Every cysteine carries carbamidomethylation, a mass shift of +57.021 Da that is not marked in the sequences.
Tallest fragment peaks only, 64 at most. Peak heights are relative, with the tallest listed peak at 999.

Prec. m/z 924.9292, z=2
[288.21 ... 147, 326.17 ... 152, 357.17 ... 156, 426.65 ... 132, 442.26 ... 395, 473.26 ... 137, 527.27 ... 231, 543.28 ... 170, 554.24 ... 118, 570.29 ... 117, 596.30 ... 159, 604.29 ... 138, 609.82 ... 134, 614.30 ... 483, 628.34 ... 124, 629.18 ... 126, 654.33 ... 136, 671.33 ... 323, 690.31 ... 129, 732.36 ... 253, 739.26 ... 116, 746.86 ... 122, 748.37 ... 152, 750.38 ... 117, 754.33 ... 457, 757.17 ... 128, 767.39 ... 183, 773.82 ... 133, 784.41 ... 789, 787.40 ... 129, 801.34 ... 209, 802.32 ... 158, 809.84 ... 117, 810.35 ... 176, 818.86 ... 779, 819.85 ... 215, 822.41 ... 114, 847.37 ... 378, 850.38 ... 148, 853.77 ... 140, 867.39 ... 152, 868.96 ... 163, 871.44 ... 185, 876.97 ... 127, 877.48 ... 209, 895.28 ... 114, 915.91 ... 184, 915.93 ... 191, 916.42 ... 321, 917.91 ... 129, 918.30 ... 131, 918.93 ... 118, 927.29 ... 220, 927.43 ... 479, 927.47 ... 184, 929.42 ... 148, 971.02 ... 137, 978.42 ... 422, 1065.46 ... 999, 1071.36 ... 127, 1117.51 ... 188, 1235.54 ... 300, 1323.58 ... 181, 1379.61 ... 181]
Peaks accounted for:
m/z 288.21: y2
m/z 604.29: y5
m/z 732.36: y6
m/z 847.37: y7
m/z 978.42: y8
m/z 1065.46: y9
m/z 1235.54: y11
m/z 1379.61: y13
m/z 690.31: y13++
m/z 754.33: y14++
m/z 818.86: y15++
m/z 527.27: b5
m/z 614.30: b6
m/z 671.33: b7
m/z 784.41: b8
m/z 871.44: b9
m/z 1117.51: b11
m/z 809.84: y15-H2O++
m/z 810.35: y15-NH3++
m/z 596.30: b6-H2O
m/z 767.39: b8-NH3
m/z 915.93: parent-H2O++
m/z 916.42: parent-NH3++
m/z 357.17: internal VEQ
Rank 1: LVEQGSGLSMDQDSNIR
Confidence: secure, 99%
Modifications: none | Formula: C74H125N23O30S | Precursor mass error: -13.2 ppm | Residues the ladder does not order: L1-V2, D13-N15, I16-R17

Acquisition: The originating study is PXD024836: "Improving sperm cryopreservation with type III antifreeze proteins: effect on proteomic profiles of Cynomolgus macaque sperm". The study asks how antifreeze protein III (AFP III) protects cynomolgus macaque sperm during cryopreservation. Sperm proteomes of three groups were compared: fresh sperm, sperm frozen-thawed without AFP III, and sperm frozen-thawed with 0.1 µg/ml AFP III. Conditions of this sample: organism: Macaca fascicularis; material: sperm. The protease here was trypsin. Mass spectrometer used: timsTOF Pro.